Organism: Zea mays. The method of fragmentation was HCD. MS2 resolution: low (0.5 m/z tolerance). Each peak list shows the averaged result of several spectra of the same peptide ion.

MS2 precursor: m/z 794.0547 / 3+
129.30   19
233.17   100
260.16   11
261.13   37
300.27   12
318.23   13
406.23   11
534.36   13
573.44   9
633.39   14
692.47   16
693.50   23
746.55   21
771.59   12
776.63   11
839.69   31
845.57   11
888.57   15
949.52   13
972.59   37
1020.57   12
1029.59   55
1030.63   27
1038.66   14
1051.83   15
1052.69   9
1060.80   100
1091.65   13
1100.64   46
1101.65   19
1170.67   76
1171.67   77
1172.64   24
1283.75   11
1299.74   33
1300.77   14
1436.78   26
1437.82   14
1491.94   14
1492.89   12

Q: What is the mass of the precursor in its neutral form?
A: 2379.142 Da; that is (m/z − 1.00728) times 3.

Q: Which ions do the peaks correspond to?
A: 406.23 [y3 +AC[+57.0215]R], 534.36 [y4 +Q], 633.39 [y5 +V], 746.55 [y6 +L], 972.59 [y8 +PE], 1029.59 [y9 +G], 1100.64 [y10 +A], 1171.67 [y11 +A], 1299.74 [y12 +Q], 1436.78 [y13 +H], 839.69 [y16^2 +GAI], 1060.80 [y22^2], 261.13 [b2 +M[+15.9949]L], 318.23 [b3 +G], 1051.83 [y22-H2O^2], 300.27 [b3-H2O], 233.17 [a2], 1030.63 [y9+i], 1101.65 [y10+i], 1172.64 [y11+i], 1300.77 [y12+i], 1437.82 [y13+i]

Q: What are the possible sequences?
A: M[+15.9949]LGGGGVDGAIHQAAGPELVQAC[+57.0215]R
Probability: 99%

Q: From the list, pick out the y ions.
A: y3, y4, y5, y6, y8, y9, y10, y11, y12, y13, y16 and y22.

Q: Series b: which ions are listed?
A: b2 and b3.